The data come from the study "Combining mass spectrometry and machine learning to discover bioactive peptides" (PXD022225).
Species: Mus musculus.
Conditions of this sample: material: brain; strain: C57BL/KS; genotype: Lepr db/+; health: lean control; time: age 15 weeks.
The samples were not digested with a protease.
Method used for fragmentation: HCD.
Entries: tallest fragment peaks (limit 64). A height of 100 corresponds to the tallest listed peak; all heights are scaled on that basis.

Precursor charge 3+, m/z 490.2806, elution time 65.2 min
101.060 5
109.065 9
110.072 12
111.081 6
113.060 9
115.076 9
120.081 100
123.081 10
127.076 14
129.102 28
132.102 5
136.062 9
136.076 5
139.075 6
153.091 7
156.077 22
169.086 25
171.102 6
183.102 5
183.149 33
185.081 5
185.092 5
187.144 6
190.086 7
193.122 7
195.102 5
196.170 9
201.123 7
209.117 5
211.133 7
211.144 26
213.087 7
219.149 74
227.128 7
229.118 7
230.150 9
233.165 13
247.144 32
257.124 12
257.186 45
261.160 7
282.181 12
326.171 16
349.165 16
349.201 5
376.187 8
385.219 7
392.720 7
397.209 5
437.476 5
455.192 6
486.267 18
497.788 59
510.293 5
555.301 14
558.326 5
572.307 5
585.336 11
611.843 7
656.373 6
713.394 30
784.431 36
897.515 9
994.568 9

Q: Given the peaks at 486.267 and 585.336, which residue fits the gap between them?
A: The two peaks differ by 99.069; this matches valine (V), residue mass 99.068.

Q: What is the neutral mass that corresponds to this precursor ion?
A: 1467.820 Da, which is the difference m/z − 1.00728 multiplied by 3.

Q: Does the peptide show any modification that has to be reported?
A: No, none to report.

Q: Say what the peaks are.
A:
y1 +H: 156.077
y2 +T: 257.124
y3 +K: 385.219
y4 +T: 486.267
y5 +V: 585.336
y6 +A: 656.373
y7 +G: 713.394
y8 +A: 784.431
y8++: 392.720
y9 +L: 897.515
y10 +P: 994.568
y10++: 497.788
y11++ +D: 555.301
y12++ +L: 611.843
b2 +VF: 247.144
b5 +LDP: 572.307
a2: 219.149
int(PL-CO): 183.149
int(DP-CO): 185.092
int(VT): 201.123
int(PL): 211.144
int(DP): 213.087
int(LD): 229.118
int(TK): 230.150
int(FL-CO): 233.165
int(FL): 261.160
int(PLA): 282.181
int(LDP): 326.171
int(FLD): 376.187
int(DPLA): 397.209
immonium H: 110.072
immonium F: 120.081

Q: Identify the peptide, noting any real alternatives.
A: VFLDPLAGAVTKTH (firm)

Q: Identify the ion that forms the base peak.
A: Ion: immonium F. m/z: 120.081. Corresponds to the immonium ion of phenylalanine.

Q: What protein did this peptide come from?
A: WASH complex subunit 1 (Washc1, Q8VDD8), residues 187 to 200.